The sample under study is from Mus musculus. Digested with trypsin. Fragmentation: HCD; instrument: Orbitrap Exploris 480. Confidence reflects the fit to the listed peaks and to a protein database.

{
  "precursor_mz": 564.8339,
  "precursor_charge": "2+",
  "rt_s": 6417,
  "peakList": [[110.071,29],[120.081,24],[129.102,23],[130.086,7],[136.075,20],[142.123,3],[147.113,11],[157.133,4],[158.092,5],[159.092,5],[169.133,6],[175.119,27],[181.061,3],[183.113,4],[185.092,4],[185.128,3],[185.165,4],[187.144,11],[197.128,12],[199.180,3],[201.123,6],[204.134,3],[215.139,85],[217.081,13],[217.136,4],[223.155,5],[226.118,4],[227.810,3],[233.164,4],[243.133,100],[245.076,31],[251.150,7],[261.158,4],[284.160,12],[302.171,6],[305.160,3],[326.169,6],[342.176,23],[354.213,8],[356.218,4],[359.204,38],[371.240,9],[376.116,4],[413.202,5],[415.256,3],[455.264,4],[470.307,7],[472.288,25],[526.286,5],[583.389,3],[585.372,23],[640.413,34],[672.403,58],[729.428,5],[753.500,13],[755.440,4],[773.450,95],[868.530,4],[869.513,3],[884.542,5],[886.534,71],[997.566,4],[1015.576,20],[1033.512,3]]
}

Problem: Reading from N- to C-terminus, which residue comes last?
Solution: Arginine (R).

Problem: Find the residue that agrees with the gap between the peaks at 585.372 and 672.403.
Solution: Spacing 87.031 -> serine (S), residue mass 87.032.

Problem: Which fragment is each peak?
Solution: 243.133 = b2, 773.450 = y7, 215.139 = a2, 886.534 = y8, 672.403 = y6, 359.204 = y3, 175.119 = y1, 472.288 = y4, 342.176 = y3-17, 585.372 = y5, 1015.576 = y9, 284.160 = internal-ITS-18, 201.123 = internal-SL, 302.171 = internal-ITS, 158.092 = y1-17, 526.286 = b5-18, 755.440 = y7-18, 997.566 = y9-18, 356.218 = b3, 185.092 = internal-PS, 183.113 = internal-SL-18, 868.530 = y8-18, 455.264 = y4-17, 415.256 = internal-ITSL, 869.513 = y8-17

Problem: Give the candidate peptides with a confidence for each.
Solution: IEITSLLPSR
Confidence: 0.99

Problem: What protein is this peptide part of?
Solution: Nucleoporin Nup43 (Nup43, P59235), residues 340 to 349.